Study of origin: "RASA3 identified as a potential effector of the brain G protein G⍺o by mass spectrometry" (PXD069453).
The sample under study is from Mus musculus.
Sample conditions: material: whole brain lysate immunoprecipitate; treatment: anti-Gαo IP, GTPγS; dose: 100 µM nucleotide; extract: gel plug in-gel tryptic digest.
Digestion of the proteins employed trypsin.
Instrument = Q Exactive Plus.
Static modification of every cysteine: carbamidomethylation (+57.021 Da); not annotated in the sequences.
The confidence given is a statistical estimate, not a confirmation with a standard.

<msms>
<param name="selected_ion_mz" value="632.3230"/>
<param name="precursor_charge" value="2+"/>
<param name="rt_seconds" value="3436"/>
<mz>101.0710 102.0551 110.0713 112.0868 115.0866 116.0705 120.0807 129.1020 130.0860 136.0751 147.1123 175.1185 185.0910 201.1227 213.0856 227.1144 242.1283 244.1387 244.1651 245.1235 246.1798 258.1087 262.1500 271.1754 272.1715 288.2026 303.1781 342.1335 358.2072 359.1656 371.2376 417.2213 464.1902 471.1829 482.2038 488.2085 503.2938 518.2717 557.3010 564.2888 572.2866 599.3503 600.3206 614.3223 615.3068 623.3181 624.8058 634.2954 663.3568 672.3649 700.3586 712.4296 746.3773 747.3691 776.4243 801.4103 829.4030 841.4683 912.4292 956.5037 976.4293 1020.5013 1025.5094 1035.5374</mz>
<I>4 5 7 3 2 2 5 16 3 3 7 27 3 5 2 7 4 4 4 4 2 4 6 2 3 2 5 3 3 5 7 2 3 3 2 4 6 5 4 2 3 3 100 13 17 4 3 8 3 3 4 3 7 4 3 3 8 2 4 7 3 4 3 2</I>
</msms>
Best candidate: SRDEIVEM[Oxidation]IR
Estimated confidence: 99%
Neutral mass: 1262.631 Da; Order not shown by the fragments: S1-R2
Assignments:
175.1185  y1
288.2026  y2
564.2888  y4
663.3568  y5
776.4243  y6
1020.5013  y8
244.1387  b2
359.1656  b3
488.2085  b4
700.3586  b6
829.4030  b7
976.4293  b8
271.1754  y2-NH3
371.2376  y3-CH4SO
599.3503  y5-CH4SO
712.4296  y6-CH4SO
956.5037  y8-CH4SO
227.1144  b2-NH3
471.1829  b4-NH3
672.3649  a6
801.4103  a7
600.3206  p-CH4SO²⁺
623.3181  p-H2O²⁺
102.0551  imm E
112.0868  imm R-NH3